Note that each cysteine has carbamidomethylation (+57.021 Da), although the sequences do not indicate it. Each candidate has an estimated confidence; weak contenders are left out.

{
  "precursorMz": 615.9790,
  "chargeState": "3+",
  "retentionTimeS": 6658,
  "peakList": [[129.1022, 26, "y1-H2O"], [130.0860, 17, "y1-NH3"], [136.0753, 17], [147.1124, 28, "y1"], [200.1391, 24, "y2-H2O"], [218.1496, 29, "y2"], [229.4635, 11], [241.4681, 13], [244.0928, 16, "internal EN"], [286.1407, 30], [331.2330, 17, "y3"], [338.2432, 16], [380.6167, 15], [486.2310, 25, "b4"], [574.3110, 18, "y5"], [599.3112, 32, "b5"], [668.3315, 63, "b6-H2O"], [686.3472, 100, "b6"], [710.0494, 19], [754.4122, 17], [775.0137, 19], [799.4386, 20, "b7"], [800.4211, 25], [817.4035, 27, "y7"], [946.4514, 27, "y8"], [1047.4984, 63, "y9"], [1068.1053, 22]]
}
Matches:
* RAEEISITENENELAK 99%
Calculated mass: 1844.9116 Da | Mass error: +1.9 ppm | Residues whose order the peaks leave open: R1-E4, N10-E11, N12-E13

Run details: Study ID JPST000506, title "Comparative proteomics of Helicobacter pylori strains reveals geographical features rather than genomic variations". Proteolysis: trypsin.